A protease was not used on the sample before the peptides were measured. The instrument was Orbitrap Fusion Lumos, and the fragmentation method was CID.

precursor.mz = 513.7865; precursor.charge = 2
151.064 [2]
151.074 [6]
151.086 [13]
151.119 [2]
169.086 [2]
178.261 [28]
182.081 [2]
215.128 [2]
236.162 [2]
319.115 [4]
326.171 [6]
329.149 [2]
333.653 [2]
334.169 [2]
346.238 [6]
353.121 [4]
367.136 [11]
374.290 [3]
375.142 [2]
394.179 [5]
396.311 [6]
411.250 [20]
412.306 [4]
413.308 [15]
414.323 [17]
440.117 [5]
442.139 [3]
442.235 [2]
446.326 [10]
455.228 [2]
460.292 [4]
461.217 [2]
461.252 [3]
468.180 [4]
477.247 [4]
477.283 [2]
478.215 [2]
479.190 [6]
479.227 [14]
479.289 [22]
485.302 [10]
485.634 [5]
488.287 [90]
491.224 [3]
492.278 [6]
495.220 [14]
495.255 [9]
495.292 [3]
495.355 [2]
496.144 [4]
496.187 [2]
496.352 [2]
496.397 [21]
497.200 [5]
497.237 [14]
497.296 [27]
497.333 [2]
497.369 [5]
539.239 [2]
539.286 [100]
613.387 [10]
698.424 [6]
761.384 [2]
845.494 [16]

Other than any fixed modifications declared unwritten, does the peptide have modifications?
No, nothing to report.

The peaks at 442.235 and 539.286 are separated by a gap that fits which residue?
The match is proline (P): gap 97.051, residue mass 97.053.

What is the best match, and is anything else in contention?
IFGGIPLFY - 0.95

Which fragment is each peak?
y1	182.08
y2	329.15
y3	442.24
a5	460.29
b5	488.29
y4	539.29
b7	698.42
b8	845.49